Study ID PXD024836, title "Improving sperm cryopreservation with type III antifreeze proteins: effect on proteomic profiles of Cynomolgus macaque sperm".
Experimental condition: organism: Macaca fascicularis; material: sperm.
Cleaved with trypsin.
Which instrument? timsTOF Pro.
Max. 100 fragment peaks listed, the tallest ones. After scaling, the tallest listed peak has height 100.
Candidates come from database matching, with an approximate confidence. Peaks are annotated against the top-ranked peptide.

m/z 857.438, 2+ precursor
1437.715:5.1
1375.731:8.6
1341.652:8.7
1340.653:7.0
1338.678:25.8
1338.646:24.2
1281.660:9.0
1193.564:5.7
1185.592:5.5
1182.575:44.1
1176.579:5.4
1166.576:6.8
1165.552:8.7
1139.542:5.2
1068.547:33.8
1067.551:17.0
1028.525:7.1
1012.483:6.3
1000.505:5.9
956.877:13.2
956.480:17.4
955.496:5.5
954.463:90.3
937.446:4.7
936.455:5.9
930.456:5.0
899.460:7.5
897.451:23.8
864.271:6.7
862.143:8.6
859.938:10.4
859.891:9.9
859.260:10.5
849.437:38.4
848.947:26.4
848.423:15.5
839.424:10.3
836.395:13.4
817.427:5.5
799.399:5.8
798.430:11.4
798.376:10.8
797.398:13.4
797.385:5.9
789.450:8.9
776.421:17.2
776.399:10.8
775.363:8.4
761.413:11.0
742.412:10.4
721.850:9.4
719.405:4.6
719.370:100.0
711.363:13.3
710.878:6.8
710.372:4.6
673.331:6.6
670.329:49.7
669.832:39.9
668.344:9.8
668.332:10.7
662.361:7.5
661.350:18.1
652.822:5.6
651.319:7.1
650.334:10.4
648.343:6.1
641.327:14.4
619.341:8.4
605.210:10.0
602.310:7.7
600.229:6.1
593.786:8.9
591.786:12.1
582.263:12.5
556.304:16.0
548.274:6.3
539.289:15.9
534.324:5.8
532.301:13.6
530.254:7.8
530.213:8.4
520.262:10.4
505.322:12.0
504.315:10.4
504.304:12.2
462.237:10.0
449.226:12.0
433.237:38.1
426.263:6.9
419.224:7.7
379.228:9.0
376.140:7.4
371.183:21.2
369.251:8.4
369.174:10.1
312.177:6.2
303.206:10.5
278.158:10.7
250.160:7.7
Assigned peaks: 312.177 (y2), 433.237 (b4), 449.226 (y7(2+)), 504.315 (a5), 532.301 (b5), 591.786 (y10(2+)), 641.327 (y11(2+)), 650.334 (y5-18), 651.319 (y5-17), 668.344 (y5), 669.832 (y12(2+)), 670.329 (y12(2+) 13C), 710.372 (y13-18(2+)), 710.878 (y13-18(2+) 13C), 719.370 (y13(2+)), 742.412 (b7-18), 789.450 (a8), 817.427 (b8), 848.423 (parent-18(2+)), 848.947 (parent-17(2+)), 897.451 (y7), 936.455 (y8-18), 937.446 (y8-17), 954.463 (y8), 1028.525 (b10-18), 1067.551 (y9), 1165.552 (y10-17), 1182.575 (y10), 1281.660 (y11), 1338.678 (y12), 1437.715 (y13)
Peptide call: YLVGVDLGTQENIHR (99%)
Chemical formula: C75H120N22O24
Calculated mass: 1712.8846 Da
Bonds covered: 9 of 14
Residues the ladder does not order: Y1-L2, T9-Q10, E11-I13, H14-R15